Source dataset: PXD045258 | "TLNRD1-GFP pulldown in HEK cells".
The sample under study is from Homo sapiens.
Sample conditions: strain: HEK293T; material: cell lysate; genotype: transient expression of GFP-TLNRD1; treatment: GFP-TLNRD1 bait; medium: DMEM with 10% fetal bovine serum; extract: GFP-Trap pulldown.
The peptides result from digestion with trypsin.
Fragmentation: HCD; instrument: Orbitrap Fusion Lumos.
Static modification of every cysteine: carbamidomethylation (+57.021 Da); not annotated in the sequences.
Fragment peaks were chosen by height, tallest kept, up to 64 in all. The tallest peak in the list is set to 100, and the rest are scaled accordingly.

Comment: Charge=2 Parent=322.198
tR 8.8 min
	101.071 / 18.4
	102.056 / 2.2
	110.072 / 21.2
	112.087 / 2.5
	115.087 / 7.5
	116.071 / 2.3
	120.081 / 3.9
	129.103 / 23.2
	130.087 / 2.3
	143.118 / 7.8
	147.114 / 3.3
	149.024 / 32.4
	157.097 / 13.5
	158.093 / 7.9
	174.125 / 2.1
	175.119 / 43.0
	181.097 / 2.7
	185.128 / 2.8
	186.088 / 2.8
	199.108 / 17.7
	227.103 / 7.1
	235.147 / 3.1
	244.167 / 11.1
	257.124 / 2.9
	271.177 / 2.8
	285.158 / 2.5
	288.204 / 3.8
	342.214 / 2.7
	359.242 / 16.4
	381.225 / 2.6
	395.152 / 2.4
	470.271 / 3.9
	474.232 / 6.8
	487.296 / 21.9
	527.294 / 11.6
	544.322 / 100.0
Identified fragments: 175.12 (y_1+ +R); 359.24 (y_3+ +LA); 487.30 (y_5+ +GA); 544.32 (y_6+ +G); 157.10 (b_2+ +VG); 285.16 (b_4+ +GA); 158.09 (y_1-NH3+); 342.21 (y_3-NH3+); 470.27 (y_5-NH3+); 527.29 (y_6-NH3+); 129.10 (a_2+); 185.13 (internal AL); 186.09 (internal GGA); 112.09 (R-NH3 immonium)
Call: VGGALAR
How sure: favoured, 70%
Other candidates: GVAGALR - outside chance, 10%; VGGAALR - outside chance, 5%
Neutral mass: 642.381 Da